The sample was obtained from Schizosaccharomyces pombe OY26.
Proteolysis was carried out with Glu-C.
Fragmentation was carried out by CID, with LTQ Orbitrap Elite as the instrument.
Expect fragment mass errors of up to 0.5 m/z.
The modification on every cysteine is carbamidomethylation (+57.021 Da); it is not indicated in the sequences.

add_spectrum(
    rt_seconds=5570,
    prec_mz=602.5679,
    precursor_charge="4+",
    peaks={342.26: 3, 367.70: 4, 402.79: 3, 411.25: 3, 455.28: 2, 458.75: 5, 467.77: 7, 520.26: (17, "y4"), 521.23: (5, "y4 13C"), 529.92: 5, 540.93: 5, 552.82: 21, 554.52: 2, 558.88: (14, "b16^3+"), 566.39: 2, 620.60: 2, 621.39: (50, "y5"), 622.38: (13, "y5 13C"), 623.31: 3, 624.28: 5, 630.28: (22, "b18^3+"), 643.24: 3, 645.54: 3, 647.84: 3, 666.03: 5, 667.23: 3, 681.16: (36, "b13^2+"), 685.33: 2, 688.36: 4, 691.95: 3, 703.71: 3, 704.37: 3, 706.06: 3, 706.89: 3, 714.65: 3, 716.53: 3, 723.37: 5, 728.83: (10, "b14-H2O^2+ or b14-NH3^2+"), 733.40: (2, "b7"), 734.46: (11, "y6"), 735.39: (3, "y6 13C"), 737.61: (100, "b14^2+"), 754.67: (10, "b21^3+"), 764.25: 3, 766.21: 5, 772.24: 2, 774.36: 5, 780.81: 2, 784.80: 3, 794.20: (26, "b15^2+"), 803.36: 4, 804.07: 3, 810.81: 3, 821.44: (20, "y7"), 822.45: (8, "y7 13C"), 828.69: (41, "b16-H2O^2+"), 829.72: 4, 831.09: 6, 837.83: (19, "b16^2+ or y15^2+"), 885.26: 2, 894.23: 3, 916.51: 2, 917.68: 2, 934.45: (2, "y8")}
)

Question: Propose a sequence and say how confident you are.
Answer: TSSQKNSDKVVDAILSITCNVK
Estimated confidence: 0.99
Lower-ranked matches: none found

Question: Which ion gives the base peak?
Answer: For m/z 737.61, the assignment is b14^2+: the first 14 residues (TSSQKNSDKVVDAI), charge 2+.

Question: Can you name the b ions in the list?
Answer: b7, b13, b14, b15, b16, b18 and b21.

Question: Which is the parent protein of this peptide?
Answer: V-type proton ATPase subunit G (vma10, O74174), residues 87 to 108.